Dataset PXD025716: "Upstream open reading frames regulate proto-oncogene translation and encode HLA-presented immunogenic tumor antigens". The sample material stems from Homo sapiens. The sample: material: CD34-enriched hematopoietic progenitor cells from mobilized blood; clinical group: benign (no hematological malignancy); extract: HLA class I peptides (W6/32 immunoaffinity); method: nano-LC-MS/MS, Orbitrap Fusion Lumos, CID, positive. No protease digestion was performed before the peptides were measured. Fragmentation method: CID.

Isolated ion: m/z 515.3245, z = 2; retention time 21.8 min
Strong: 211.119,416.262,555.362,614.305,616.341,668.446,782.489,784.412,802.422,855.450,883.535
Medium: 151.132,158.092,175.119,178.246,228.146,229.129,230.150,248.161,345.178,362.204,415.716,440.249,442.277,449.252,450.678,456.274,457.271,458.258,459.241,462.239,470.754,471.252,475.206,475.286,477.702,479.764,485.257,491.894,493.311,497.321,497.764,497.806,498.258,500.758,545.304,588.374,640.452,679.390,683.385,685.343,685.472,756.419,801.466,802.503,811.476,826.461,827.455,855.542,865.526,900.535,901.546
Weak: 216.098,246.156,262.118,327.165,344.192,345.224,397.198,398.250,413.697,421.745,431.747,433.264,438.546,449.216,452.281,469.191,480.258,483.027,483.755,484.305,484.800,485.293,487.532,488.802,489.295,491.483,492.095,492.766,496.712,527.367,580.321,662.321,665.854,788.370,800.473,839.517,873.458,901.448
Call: ARTILLNTK
Chance of being right: 99%
Close rivals: -
Elemental formula: C45H84N14O13; Monoisotopic mass: 1028.6342 Da; Precursor mass error: +0.2 ppm; Intensity explained: 31%; Bonds covered: 6 of 8; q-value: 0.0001; Protein match: Ras GTPase-activating-like protein IQGAP1 (IQGAP1, P46940); Location: 1381-1389; Species: Homo sapiens
Peak annotations:
248.161,y2
362.204,y3
475.286,y4
588.374,y5
802.503,y7
228.146,b2
442.277,b4
555.362,b5
668.446,b6
782.489,b7
883.535,b8
230.150,y2-H2O
344.192,y3-H2O
345.178,y3-NH3
458.258,y4-NH3
211.119,b2-NH3
865.526,b8-H2O
433.264,b8-H2O 2+
527.367,a5
640.452,a6
855.542,a8
Probable second peptide in the scan: ARWAEAVAR, 2+, precursor 515.28. Ions: y1 175.119, y2 246.156, y3 345.224, y4 416.262, y5 545.304, b5 614.305, y6 616.341, b6 685.343, b7 784.412, y7 802.422, b8 855.450